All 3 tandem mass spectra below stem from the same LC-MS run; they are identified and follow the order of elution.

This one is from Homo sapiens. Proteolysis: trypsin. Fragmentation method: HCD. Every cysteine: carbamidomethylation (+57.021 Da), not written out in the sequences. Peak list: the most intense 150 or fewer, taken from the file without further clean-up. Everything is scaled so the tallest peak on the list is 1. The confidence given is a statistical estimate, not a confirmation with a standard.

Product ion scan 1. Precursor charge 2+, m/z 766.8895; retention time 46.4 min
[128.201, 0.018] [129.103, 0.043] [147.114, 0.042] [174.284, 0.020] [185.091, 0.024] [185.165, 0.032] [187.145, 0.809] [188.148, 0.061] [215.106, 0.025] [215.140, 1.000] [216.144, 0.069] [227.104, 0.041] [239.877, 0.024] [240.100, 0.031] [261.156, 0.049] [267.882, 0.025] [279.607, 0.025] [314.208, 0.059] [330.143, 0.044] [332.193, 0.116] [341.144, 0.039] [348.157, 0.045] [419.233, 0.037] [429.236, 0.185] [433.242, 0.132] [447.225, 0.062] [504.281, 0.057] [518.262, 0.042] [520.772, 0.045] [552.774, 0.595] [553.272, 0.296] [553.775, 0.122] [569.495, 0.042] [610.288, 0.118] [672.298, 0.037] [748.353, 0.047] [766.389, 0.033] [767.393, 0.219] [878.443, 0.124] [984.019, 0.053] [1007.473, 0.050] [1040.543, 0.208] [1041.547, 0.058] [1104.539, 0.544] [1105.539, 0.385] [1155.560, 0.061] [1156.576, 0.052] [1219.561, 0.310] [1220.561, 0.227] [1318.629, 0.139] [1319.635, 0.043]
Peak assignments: y1+ +K 147.11; y2+ +N 261.16; y3+ +A 332.19; y4+ +T 433.24; y5+ +A 504.28; y8+ +NM(ox)L 878.44; y10+ +PE 1104.54; y10++ 552.77; y11+ +D 1219.56; y11++ 610.29; y12+ +V 1318.63; b2+ +TL 215.14; b3+ +V 314.21; b4+ +D 429.24; y1-H2O+ 129.10; y10-CH4SO+ 1040.54; y10-CH4SO++ 520.77; a2+ 187.15; internal PE 227.10; internal PEN 341.14; a2+ M+1 188.15; b2+ M+1 216.14; y10++ M+1 553.27; y10++ M+2 553.78; y10-CH4SO+ M+1 1041.55; y10+ M+1 1105.54; y11+ M+1 1220.56; y12+ M+1 1319.64
Peptide call: TLVDPENM(ox)LATANK
Confidence: 99%
Mods: oxidation on M8
Monoisotopic mass: 1531.7552 Da
Error: +6.0 ppm
Intensity explained: 85%
From protein: Serine/threonine-protein phosphatase 4 regulatory subunit 3A (PPP4R3A, Q6IN85)
Residues: 454-467

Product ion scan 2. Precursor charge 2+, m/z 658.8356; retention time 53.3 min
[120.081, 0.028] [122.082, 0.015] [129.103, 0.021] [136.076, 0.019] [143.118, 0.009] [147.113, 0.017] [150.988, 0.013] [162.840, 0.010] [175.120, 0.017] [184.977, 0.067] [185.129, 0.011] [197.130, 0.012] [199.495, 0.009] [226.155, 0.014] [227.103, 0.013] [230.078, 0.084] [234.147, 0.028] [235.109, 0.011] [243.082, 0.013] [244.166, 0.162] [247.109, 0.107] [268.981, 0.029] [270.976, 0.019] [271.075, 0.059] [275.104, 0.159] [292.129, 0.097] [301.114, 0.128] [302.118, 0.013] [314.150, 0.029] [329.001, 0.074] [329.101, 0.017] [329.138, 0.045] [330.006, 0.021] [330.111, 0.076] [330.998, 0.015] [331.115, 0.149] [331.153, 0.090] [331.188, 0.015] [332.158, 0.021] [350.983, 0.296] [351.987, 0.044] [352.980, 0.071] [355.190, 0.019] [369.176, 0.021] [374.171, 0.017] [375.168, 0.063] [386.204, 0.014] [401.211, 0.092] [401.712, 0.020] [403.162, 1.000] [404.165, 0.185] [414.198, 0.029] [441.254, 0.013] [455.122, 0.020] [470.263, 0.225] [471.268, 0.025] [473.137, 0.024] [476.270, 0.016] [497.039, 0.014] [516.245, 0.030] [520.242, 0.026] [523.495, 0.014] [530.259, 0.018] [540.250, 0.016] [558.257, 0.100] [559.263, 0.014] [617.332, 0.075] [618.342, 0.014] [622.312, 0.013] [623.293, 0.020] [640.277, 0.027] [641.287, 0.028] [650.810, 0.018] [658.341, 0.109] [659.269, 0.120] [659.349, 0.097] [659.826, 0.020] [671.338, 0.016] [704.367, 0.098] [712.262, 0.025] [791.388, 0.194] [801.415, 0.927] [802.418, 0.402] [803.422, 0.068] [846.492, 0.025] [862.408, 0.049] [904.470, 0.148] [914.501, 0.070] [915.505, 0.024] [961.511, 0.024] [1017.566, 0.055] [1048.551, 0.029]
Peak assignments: y1+ +K 147.11; y2+ +P 244.17; y4+ +PE 470.26; y5+ +F 617.33; y6+ +S 704.37; y7+ +P 801.42; y7++ 401.21; y8+ +L 914.50; b2+ +(pyro)-QY 275.10; b3+ +Q 403.16; b4+ +L 516.25; y1-H2O+ 129.10; y2-H2O+ 226.16; a2+ 247.11; a3+ 375.17; internal PE 227.10; internal SF 235.11; internal YQ 292.13; internal FPE 374.17; internal PSFPE 558.26; imm(F) 120.08; imm(Y) 136.08; y7++ M+1 401.71; b3+ M+1 404.17; y4+ M+1 471.27; internal PSFPE M+1 559.26; y7+ M+1 802.42; y7+ M+2 803.42; y8+ M+1 915.51
Peptide call: (pyro)-QYQLPSFPEPK
Confidence: 99%
Mods: cyclisation to pyroglutamate on the N-terminus
Monoisotopic mass: 1315.6449 Da
Error: +9.0 ppm
Intensity explained: 60%
From protein: Sialic acid-binding Ig-like lectin 10 (SIGLEC10, Q96LC7)
Residues: 640-650

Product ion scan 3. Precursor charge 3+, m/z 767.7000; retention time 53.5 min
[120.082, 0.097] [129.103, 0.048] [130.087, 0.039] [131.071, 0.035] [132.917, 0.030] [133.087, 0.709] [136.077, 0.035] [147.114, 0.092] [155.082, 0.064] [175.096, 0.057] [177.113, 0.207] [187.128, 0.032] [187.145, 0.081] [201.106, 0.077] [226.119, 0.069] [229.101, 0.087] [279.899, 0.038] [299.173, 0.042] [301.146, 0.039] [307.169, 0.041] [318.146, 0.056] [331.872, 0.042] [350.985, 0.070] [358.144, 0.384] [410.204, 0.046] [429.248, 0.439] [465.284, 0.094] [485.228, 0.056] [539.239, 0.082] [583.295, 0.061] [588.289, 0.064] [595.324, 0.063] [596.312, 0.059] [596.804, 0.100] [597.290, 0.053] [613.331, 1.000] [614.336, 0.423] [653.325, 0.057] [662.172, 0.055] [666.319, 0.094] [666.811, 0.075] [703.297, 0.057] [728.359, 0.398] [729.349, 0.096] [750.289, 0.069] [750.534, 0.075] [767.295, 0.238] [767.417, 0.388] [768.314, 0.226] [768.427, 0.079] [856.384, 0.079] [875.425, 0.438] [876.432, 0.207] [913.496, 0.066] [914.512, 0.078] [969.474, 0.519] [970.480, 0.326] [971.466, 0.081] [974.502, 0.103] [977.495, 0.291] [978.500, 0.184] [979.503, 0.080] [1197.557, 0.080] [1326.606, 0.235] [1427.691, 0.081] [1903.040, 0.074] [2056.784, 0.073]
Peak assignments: y1+ +K 147.11; y4+ +PQG 429.25; y6+ +PS 613.33; y6++ 307.17; y7+ +D 728.36; y8+ +F 875.43; y9+ +V 974.50; y12++ +PME 666.32; b2+ +GP 155.08; b3+ +Y 318.15; b8+ 856.38; b9+ +I 969.47; b11+ +PM 1197.56; b12+ +E 1326.61; y1-H2O+ 129.10; y1-NH3+ 130.09; y6-H2O+ 595.32; y6-NH3+ 596.31; y13-NH3+ 1427.69; internal PM-CO 201.11; internal PQ 226.12; internal PM 229.10; internal PME 358.14; internal PPSQ 410.20; imm(F) 120.08; imm(Y) 136.08; y6+ M+1 614.34; y8+ M+1 876.43; b9+ M+1 970.48
Peptide call: GPYPPSQEIPMEVFDPSPQGK as its M+1 isotope
Confidence: 90%
Mods: none
Monoisotopic mass: 2299.0831 Da
Intensity explained: 57%
From protein: Voltage-dependent L-type calcium channel subunit beta-1 (CACNB1, Q02641)
Residues: 10-30